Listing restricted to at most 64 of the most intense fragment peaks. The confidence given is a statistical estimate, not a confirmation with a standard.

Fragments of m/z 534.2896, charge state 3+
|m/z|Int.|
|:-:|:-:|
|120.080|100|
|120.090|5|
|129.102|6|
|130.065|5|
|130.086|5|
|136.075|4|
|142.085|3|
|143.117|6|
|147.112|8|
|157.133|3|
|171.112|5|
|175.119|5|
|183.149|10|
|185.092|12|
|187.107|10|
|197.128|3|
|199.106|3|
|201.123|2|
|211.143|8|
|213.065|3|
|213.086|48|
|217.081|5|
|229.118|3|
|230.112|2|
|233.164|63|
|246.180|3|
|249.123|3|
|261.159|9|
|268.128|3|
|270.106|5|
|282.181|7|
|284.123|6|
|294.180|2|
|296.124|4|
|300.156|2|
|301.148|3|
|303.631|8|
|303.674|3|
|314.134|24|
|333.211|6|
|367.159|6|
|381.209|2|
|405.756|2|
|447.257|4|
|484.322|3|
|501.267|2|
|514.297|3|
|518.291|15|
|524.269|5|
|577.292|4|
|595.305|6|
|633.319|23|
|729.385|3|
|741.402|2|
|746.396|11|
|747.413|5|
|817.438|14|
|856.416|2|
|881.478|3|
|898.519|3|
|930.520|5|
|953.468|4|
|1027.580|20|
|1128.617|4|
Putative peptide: LFPDTPLALDANK(cm)K [0.75]
Precursor neutral mass: 1599.847 Da
Annotated peaks:
120.080: imm. F
233.164: a2+
213.086: internal-PD
314.134: internal-PDT
633.319: y5+
1027.580: y9+
518.291: y4+
817.438: y7+
185.092: internal-PD-CO
746.396: y6+
183.149: internal-PL-CO
261.159: b2+
147.112: y1+
211.143: internal-PL
282.181: internal-PLA
595.305: internal-PDTPLA
333.211: y2+
129.102: y1-H2O+
930.520: y8+
130.086: y1-NH3+
171.112: internal-TP-CO
524.269: internal-PDTPL
217.081: internal-DT
296.124: internal-PDT-H2O
447.257: y3+
1128.617: y10+
199.106: internal-TP
301.148: internal-NK(cm)
514.297: y9++
729.385: y6-NH3+
229.118: internal-LD
501.267: y4-NH3+
300.156: internal-ALD
201.123: internal-LD-CO

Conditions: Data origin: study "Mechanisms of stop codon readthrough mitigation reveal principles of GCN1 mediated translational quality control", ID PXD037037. The study's record names Caenorhabditis elegans and Homo sapiens. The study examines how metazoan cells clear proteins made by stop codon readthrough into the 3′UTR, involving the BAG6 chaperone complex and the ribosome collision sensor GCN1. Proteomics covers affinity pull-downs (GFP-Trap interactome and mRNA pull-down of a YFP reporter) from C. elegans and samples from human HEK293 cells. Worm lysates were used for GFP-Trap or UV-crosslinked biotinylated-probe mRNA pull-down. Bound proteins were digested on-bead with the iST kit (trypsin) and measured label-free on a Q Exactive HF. Protease: trypsin. Measured on Q Exactive HF (HCD).